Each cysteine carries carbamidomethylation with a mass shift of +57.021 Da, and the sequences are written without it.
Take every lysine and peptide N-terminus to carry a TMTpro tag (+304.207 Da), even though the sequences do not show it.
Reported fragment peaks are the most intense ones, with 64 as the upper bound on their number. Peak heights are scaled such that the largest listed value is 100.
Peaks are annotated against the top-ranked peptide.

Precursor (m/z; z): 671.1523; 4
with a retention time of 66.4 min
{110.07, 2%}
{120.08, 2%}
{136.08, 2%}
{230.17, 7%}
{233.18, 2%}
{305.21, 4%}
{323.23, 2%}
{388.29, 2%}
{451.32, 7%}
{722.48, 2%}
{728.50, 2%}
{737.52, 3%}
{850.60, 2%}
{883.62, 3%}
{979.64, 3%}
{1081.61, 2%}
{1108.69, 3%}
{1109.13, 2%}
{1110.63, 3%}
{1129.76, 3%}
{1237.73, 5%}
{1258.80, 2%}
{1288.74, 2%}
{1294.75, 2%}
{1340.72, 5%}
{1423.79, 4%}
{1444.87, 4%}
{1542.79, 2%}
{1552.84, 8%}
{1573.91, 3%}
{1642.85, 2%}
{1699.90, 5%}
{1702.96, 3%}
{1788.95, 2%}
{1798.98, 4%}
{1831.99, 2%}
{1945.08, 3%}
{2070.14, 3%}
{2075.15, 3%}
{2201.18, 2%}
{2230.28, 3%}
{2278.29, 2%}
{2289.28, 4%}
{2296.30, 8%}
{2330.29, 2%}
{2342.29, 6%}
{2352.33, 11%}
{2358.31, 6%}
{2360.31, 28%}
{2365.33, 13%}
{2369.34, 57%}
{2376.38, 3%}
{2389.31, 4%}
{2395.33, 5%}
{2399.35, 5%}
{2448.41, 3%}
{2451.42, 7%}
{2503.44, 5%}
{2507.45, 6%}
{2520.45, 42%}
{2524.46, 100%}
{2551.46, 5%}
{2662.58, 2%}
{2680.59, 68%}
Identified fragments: {"120.08": "imm. F", "305.21": "tag ion", "451.32": "y_1", "737.52": "b_1", "850.60": "b_2", "883.62": "y_2", "979.64": "b_3", "1108.69": "b_4", "1129.76": "y_4", "1237.73": "b_5", "1258.80": "y_5", "1294.75": "b_6", "1423.79": "b_7", "1444.87": "y_7", "1552.84": "b_8", "1573.91": "y_8", "1699.90": "b_9", "1702.96": "y_9", "1798.98": "b_10", "1831.99": "y_10", "1945.08": "y_11"}
Possible peptides: {"KLEEEGEEFVKK": "90%"}
Molecular formula: C97[13C]28H205N19[15N]8O35
Theoretical neutral mass: 2680.5794 Da
Precursor error: +0.3 ppm
Explained intensity: 14%
Bond coverage: 11 of 11
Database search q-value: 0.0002
Neutral mass: 2680.580 Da
Residues the ladder does not order: none

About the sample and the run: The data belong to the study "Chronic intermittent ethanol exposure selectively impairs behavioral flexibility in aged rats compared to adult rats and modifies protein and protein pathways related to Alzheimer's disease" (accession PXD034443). Sample from Rattus norvegicus. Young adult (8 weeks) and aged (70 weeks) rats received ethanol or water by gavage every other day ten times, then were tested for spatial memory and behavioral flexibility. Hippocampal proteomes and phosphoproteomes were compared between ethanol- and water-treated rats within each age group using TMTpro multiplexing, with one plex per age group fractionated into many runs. Conditions of this sample: material: hippocampus; time: young adult (8 weeks old at start); tmt mix: ethanol gavage and water gavage rats; fraction: 3. The peptides come from proteins digested with trypsin. Spectrometer: Q Exactive HF.